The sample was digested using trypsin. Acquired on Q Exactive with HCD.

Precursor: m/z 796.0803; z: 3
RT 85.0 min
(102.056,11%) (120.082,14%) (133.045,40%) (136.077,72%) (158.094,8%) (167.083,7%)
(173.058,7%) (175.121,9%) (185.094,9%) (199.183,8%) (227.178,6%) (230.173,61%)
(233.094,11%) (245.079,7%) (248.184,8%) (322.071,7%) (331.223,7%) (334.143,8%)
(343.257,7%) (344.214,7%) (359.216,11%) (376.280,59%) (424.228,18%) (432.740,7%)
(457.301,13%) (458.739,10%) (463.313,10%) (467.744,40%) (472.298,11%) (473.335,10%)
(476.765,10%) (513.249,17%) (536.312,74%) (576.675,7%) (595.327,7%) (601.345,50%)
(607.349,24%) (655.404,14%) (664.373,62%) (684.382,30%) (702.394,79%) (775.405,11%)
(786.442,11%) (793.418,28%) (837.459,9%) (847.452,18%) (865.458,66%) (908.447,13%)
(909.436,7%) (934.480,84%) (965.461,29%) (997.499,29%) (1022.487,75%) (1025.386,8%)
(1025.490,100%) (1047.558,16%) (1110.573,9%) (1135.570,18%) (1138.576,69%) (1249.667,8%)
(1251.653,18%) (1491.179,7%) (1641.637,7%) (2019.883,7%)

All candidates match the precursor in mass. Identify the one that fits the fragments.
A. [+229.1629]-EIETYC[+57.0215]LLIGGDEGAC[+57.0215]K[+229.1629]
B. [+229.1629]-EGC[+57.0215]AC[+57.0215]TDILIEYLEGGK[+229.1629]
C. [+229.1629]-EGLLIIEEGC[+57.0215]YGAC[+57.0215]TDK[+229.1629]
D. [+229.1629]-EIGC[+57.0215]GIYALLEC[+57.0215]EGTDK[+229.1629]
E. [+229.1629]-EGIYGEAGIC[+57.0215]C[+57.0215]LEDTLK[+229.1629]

A, namely [+229.1629]-EIETYC[+57.0215]LLIGGDEGAC[+57.0215]K[+229.1629]. The b and y ion matches total 17 for A, 2 for B, 2 for C, 3 for D and 2 for E.

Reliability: 0.99
Annotation:
  1025.490 b6
  702.394 b4
  1022.487 y8
  536.312 y2
  136.077 imm(Y)
  1138.576 b7
  865.458 b5
  664.373 y4
  230.173 whole tag
  376.280 y1
  601.345 b3
  133.045 imm(C(cam))
  684.382 b4-H2O
  965.461 y7
  997.499 a6
  793.418 y5
  607.349 y3
  1135.570 y9
  847.452 b5-H2O
  1251.653 b8
  908.447 y6
  102.056 imm(E)
  359.216 b1
  472.298 b2
  775.405 y5-H2O
  837.459 a5
  199.183 int(LL-CO)
  331.223 a1
  245.079 int(DE)
  173.058 int(GD)
  227.178 int(LL)